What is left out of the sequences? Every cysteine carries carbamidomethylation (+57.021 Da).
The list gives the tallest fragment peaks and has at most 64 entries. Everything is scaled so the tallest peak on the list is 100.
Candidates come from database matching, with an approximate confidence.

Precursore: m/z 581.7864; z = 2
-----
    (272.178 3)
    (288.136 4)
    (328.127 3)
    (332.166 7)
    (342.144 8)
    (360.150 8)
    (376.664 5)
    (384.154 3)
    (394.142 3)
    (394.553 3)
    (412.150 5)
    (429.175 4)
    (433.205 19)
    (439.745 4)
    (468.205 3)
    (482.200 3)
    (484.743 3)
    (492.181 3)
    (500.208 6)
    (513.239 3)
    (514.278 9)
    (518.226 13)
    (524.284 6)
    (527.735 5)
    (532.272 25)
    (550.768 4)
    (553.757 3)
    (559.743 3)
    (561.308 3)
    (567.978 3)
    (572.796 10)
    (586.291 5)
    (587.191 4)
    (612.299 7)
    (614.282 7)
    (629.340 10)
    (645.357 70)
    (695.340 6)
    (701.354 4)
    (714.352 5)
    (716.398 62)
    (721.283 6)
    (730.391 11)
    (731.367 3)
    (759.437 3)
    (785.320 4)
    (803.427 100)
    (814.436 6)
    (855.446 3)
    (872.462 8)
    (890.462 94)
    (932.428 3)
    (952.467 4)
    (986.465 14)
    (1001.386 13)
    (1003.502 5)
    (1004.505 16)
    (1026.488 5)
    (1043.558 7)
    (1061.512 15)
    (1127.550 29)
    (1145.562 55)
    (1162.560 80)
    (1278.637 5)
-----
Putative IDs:
  TGNSSAIVEER, near certain, 99%
Precursor mass error: -3.7 ppm
Matched intensity: 53%
Annotation:
mz,ion
342.144,b4-H2O
360.150,b4
429.175,b5-H2O
433.205,y3
500.208,b6-H2O
518.226,b6
532.272,y4
614.282,b7-NH3
645.357,y5
716.398,y6
803.427,y7
872.462,y8-H2O
890.462,y8
1004.505,y9
1061.512,y10

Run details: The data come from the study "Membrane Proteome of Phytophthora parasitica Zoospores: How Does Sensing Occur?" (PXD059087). This sample is of Phytophthora nicotianae origin. The sample: material: zoospore cell body membrane fraction; time: zoospore stage; medium: V8 liquid medium, then 2% water agar for 7 days, zoospores released in water; extract: membrane-enriched (Mem-PER), SDS-PAGE gel band in-gel tryptic digest. Enzyme used for proteolysis: trypsin. Measurements were performed with timsTOF Pro as the instrument.